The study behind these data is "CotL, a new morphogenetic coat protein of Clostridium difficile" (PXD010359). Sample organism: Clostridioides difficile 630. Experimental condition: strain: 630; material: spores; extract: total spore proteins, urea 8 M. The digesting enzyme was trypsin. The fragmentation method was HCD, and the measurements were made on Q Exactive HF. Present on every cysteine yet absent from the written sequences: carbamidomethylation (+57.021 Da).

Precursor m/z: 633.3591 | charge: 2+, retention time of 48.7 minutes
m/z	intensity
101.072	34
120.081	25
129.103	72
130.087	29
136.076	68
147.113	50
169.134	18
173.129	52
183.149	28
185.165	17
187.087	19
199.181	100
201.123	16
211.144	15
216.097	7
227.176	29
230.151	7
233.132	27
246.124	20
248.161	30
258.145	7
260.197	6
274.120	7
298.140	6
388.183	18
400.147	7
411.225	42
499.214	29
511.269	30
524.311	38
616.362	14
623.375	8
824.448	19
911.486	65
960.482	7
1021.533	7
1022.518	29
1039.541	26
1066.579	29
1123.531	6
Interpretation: LLQSSNVLYTK
Confidence: firm, 99%
Modifications: none | Chemical formula: C57H96N14O18 | Calculated monoisotopic mass: 1264.7027 Da | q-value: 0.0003 | Precursor neutral mass: 1264.704 Da
Fragment ions:
y1	147.113
y2	248.161
y3	411.225
y4	524.311
y5	623.375
y7	824.448
y8	911.486
y9	1039.541
b2	227.176
y1-H2O	129.103
y1-NH3	130.087
y2-H2O	230.151
y9-H2O	1021.533
y9-NH3	1022.518
y9-H2O(2+)	511.269
a2	199.181
internal QS	216.097
internal SSNV	388.183
imm(Q)	101.072
imm(Y)	136.076